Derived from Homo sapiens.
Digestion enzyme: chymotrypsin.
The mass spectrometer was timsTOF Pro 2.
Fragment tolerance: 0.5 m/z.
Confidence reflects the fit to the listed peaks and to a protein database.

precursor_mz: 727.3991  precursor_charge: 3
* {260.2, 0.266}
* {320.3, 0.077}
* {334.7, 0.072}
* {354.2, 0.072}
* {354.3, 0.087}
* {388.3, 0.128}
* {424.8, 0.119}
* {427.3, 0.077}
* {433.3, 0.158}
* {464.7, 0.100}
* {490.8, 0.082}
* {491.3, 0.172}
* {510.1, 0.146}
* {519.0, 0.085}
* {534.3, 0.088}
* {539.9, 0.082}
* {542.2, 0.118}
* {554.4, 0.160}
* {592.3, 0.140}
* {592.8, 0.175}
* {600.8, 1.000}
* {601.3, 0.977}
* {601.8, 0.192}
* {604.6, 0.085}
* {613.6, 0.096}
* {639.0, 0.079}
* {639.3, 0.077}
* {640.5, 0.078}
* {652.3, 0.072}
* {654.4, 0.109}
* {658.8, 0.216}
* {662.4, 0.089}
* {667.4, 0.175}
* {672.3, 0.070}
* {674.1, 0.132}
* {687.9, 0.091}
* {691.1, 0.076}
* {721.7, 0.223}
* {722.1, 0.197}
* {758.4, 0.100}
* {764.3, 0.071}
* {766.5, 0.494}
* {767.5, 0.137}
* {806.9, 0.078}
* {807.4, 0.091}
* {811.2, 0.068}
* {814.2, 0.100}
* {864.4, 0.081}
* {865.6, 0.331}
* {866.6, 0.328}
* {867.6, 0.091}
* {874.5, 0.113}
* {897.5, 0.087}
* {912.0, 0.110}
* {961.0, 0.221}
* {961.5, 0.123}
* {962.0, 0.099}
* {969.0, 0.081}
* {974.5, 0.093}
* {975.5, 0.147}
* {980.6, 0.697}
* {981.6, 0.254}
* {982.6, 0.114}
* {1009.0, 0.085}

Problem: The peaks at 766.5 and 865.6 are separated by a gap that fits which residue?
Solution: The observed gap, 99.1, agrees with the residue mass of valine (V), 99.1.

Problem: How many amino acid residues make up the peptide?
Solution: Its length is 19 residues.

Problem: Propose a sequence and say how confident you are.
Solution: NAVRLLVVDPETDEQLQKL (confidence 0.99)

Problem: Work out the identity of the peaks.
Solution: 260.2 -> y2 +KL, 388.3 -> y3 +Q, 758.4 -> y6 +EQL, 974.5 -> y8 +TD, 600.8 -> y10 2+ +PE, 814.2 -> y14 2+, 554.4 -> b5, 667.4 -> b6 +L, 766.5 -> b7 +V, 865.6 -> b8 +V, 433.3 -> b8 2+, 980.6 -> b9 +D, 490.8 -> b9 2+, 654.4 -> b12 2+ +PET, 897.5 -> b16 2+, 961.0 -> b17 2+ +Q, 721.7 -> precursor-H2O 3+, 767.5 -> b7 M+1, 981.6 -> b9 M+1

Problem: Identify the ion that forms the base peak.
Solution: For m/z 600.8, the assignment is y10 2+: the last 10 residues (PETDEQLQKL), charge 2+.

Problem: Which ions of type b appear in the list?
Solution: b5, b6, b7, b8, b9, b12, b16 and b17.

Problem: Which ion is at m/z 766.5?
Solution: The ion b7 accounts for m/z 766.5: the first 7 residues (NAVRLLV), charge 1+.

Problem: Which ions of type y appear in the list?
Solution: y2, y3, y6, y8, y10 and y14.